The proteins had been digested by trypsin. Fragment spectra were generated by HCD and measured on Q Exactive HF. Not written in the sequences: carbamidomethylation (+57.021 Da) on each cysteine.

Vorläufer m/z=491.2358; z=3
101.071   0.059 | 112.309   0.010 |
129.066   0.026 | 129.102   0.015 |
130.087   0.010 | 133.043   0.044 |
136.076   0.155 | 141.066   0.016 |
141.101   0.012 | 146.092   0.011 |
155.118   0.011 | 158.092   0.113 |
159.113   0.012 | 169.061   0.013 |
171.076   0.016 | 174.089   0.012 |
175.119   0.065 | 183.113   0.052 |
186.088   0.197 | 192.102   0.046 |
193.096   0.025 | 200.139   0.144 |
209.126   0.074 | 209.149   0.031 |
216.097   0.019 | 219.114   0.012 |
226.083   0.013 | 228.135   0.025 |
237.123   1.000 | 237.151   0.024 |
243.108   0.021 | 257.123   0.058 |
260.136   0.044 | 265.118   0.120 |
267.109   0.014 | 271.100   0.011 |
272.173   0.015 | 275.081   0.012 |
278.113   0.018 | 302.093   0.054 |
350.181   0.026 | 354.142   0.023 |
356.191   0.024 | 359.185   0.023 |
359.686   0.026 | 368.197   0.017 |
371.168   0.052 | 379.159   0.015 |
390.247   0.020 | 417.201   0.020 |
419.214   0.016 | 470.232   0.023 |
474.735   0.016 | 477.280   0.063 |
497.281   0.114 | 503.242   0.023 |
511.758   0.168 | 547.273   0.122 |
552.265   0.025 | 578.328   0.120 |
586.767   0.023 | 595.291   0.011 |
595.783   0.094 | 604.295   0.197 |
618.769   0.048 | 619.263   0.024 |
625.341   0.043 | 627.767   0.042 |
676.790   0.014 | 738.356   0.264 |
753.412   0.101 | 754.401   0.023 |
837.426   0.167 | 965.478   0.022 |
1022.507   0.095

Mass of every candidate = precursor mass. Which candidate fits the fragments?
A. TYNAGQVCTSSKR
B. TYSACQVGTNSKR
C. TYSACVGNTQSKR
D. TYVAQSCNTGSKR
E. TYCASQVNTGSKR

Answer: A
The b and y ions that match come to 14 for A, 4 for B, 4 for C, 4 for D and 4 for E.

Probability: 99%
Annotation:
mz,ion
237.123,a2+
738.356,y6+
186.088,int(NA)
604.295,y11++
511.758,y9++
837.426,y7+
136.076,imm Y
200.139,int(QV-CO)
547.273,y10++
578.328,y5+
265.118,b2+
158.092,y1-NH3+
1022.507,y9+
595.783,y11-NH3++
175.119,y1+
477.280,y4+
101.071,imm Q
257.123,int(AGQ)
371.168,int(NAGQ)
133.043,imm C(cam)
129.066,int(AG)
228.135,int(QV)
356.191,int(AGQV)
503.242,y9-NH3++
965.478,y8+
243.108,int(NAG)
390.247,y3+
278.113,int(YN)
419.214,y7++
474.735,y8-NH3++
379.159,b3+
595.291,y11-H2O++